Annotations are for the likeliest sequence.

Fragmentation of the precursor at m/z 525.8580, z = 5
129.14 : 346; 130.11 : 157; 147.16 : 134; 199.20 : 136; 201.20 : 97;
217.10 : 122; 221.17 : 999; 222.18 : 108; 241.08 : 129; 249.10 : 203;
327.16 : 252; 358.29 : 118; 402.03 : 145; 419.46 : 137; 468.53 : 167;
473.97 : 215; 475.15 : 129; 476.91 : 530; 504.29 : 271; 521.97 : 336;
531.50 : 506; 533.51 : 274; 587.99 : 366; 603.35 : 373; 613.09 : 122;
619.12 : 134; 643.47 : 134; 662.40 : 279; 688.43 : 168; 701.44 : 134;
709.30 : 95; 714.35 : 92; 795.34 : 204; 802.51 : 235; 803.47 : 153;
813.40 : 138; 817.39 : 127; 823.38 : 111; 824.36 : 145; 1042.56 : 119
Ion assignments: y1 (147.16) | y6 (688.43) | y7 (817.39) | y8(2+) (473.97) | y9(2+) (531.50) | y10(2+) (587.99) | b6 (709.30) | b7(2+) (419.46) | b8(2+) (476.91) | b9(2+) (533.51) | b11(2+) (662.40) | y1-H2O (129.14)
Top candidate: KMQAHIQDLEEQLDEEEGARQK - firm, 99%
Modified residues: none
Theoretical neutral mass: 2624.2500 Da
Precursor mass error: +1.4 ppm
Matched intensity: 37%
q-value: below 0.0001
Protein: Myosin-10 (Myh10, Q61879)
Residues: 947-968
Species: Mus musculus

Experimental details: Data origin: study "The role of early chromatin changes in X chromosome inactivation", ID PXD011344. Origin (species): Mus musculus. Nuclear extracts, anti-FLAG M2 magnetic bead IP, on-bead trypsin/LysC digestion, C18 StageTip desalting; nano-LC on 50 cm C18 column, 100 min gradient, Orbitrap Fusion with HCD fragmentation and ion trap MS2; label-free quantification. Sample details: strain: TX1072 female embryonic stem cell line or derived clone; material: embryonic stem cell nuclear extract; extract: anti-FLAG immunoprecipitation, on-bead digest. Protease for the digest: trypsin. The mass spectrometer used was Orbitrap Fusion, with HCD as the fragmentation method. Fragment masses are of low resolution, good to about 0.5 m/z.